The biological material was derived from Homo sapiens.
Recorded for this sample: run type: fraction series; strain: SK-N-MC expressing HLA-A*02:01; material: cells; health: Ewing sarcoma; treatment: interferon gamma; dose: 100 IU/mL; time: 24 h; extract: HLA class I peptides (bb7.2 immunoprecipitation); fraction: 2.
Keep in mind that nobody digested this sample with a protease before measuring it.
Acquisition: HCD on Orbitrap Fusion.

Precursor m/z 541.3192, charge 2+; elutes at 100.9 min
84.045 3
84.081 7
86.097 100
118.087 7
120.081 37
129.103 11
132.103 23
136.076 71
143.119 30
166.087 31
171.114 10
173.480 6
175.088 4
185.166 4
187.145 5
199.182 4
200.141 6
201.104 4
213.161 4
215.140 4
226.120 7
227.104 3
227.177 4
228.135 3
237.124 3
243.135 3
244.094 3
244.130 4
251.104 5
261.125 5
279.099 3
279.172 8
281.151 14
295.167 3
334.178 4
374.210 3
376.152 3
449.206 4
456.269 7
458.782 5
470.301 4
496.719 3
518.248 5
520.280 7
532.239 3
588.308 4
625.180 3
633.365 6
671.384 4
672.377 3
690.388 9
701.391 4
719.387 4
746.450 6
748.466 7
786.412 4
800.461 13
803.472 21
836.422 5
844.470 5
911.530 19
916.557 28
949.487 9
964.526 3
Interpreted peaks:
y1 166.087
y2 279.172
y6 748.466
y7 911.530
y7 2+ 456.269
b2 171.114
b3 334.178
b4 449.206
b6 690.388
b7 803.472
b8 916.557
b8 2+ 458.782
b6-H2O 672.377
a2 143.119
internal IL-CO 199.182
internal IL 227.177
internal DK 244.130
internal YD-CO 251.104
internal YD 279.099
internal DKIL 470.301
internal LYDK 520.280
imm. K-NH3 84.081
imm. L/I 86.097
imm. F 120.081
imm. Y 136.076
Sequence: GLYDKILLF
How sure: secure, 99%
Modifications: none | Molecular formula: C54H84N10O13 | Explained intensity: 67% | Cleavages seen: 6 of 8 | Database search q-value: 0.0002 | Source protein: Serine/threonine-protein kinase D2 (PRKD2, Q9BZL6) | Position in protein: 88-96 | Protein's organism: Homo sapiens | Measured neutral mass: 1080.624 Da | Order not shown by the fragments: G1-L2, K5-I6